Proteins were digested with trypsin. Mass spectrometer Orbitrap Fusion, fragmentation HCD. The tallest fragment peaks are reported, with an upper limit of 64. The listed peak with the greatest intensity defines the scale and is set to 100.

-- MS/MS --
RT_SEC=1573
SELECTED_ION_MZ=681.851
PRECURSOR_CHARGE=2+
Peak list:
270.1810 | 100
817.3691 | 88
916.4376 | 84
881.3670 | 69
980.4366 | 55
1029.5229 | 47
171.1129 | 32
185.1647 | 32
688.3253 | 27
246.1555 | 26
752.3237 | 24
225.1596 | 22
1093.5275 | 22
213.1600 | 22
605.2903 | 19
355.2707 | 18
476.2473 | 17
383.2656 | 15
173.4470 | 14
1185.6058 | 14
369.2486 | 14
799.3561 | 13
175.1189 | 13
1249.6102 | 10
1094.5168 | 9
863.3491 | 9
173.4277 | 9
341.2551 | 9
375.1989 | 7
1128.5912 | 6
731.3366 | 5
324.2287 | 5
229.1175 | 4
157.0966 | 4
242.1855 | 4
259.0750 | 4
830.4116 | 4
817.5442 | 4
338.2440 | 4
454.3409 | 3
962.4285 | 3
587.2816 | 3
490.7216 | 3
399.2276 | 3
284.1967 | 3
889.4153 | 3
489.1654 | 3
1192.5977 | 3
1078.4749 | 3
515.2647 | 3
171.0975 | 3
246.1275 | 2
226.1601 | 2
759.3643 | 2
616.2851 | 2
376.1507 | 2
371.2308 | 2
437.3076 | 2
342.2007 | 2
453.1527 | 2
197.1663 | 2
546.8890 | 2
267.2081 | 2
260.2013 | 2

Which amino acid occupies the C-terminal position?
Arginine (R)

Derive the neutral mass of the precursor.
Neutral mass = 2 × (m/z − 1.00728) = 1361.687 Da.

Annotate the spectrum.
175.1189 -> y1, 246.1555 -> y2, 375.1989 -> y3, 476.2473 -> y4, 605.2903 -> y5, 752.3237 -> y6, 881.3670 -> y7, 980.4366 -> y8, 490.7216 -> y8++, 1093.5275 -> y9, 1192.5977 -> y10, 1249.6102 -> y11, 171.1129 -> b2, 270.1810 -> b3, 383.2656 -> b4, 587.2816 -> y5-H2O, 688.3253 -> y6-CH4SO, 817.3691 -> y7-CH4SO, 863.3491 -> y7-H2O, 916.4376 -> y8-CH4SO, 962.4285 -> y8-H2O, 1029.5229 -> y9-CH4SO, 1128.5912 -> y10-CH4SO, 1185.6058 -> y11-CH4SO, 242.1855 -> a3, 355.2707 -> a4, 157.0966 -> internal GV, 185.1647 -> internal VL-CO, 213.1600 -> internal VL, 229.1175 -> internal VE, 342.2007 -> internal LVE, 369.2486 -> internal GVLV, 376.1507 -> internal VEM(ox)

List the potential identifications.
IGVLVEM(ox)ETEAR (confidence 99%)